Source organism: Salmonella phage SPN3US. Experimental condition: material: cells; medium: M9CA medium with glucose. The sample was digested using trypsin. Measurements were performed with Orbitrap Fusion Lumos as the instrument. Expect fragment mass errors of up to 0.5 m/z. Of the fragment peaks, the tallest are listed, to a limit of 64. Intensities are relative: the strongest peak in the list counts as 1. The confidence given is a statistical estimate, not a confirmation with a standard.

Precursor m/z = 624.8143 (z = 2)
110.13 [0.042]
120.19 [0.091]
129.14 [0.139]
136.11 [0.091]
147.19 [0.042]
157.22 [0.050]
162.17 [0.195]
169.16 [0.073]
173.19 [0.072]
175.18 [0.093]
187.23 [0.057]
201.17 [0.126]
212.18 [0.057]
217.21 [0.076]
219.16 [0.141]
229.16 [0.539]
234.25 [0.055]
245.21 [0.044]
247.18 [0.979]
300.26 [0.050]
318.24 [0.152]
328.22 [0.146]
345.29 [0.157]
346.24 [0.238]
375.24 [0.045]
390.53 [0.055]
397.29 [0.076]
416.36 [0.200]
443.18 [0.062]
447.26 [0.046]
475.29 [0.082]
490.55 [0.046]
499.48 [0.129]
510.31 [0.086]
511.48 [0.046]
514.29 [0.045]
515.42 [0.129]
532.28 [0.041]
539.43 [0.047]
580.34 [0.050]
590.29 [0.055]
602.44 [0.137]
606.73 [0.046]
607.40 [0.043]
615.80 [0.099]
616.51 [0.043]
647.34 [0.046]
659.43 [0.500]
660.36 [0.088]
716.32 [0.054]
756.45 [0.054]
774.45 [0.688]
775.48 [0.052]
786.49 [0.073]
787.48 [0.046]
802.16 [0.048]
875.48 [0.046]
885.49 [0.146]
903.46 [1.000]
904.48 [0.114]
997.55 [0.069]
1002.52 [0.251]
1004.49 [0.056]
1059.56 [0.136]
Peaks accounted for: y1 = 175.18; y3 = 345.29; y4 = 416.36; y5 = 515.42; y6 = 602.44; y7 = 659.43; y8 = 774.45; y9 = 903.46; y10 = 1002.52; y11 = 1059.56; b2 = 247.18; b3 = 346.24; b4 = 475.29; b5 = 590.29; b6 = 647.34; b9 = 904.48; y1-H2O = 157.22; y8-H2O = 756.45; y9-H2O = 885.49; b2-H2O = 229.16; b7-H2O = 716.32; a1 = 162.17; a2 = 219.16; a3 = 318.24; a4 = 447.26; b3-H2O or y3-NH3 = 328.22; p-H2O++ = 615.80; Imm-F = 120.19; y7 iso1 = 660.36; y8 iso1 = 775.48
Candidate: (ac)-FGVEDGSVAGLR
Reliability: 0.85
PTMs: acetylation on the N-terminus; Formula: C54H85N15O19; Theoretical neutral mass: 1247.6146 Da; Mass error: -0.5 ppm; Cleavages seen: 10 of 11; Precursor neutral mass: 1247.614 Da; Order not shown by the fragments: G10-L11